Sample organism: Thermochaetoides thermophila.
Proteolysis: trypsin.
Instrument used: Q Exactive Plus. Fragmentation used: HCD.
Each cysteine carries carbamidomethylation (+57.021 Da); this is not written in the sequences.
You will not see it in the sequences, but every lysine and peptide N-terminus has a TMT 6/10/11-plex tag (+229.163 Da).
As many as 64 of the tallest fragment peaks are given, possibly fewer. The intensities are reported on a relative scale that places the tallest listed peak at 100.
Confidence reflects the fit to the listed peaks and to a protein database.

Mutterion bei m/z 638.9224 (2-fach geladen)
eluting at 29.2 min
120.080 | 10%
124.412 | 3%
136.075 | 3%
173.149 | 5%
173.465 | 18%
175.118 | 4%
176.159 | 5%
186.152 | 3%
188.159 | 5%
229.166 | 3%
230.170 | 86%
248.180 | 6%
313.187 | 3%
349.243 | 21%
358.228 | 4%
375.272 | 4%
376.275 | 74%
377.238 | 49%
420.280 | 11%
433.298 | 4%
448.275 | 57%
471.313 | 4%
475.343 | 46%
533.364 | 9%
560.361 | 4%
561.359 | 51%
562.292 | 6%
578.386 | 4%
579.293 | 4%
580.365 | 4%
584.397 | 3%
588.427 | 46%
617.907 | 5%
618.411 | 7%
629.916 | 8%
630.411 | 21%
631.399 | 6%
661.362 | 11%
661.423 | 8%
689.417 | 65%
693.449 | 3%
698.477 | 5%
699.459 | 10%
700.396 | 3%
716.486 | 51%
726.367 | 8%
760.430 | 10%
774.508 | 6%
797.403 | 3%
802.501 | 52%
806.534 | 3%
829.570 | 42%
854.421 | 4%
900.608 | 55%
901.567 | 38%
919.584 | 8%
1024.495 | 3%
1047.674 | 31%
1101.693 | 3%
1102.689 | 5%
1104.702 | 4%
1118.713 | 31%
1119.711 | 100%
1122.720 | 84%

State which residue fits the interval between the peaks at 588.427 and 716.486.
For a gap of 128.059, the match is glutamine (Q), with residue mass 128.059.

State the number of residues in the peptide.
7 residues in total.

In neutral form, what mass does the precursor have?
1275.830 Da, which is the difference m/z − 1.00728 multiplied by 2.

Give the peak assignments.
mz,ion
120.080,imm(F)
230.170,intact tag
313.187,internal-ALQ
349.243,a_1
376.275,y_1
377.238,b_1
420.280,a_2
448.275,b_2
475.343,y_2
533.364,a_3
561.359,b_3
588.427,y_3
629.916,precursor-H2O^2+
630.411,precursor-NH3^2+
661.423,a_4
689.417,b_4
698.477,y_4-H2O
699.459,y_4-NH3
716.486,y_4
774.508,a_5
802.501,b_5
829.570,y_5
900.608,y_6
901.567,b_6

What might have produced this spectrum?
FALQLVK
How sure: high, 99%

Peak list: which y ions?
y1, y2, y3, y4, y5 and y6.

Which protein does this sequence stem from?
Phenylalanine--tRNA ligase alpha subunit (CTHT_0027130, G0S6W7, Chaetomium thermophilum), residues 154 to 160.

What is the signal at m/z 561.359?
It is b_3 at m/z 561.359: the first 3 residues (FAL), charge 1+.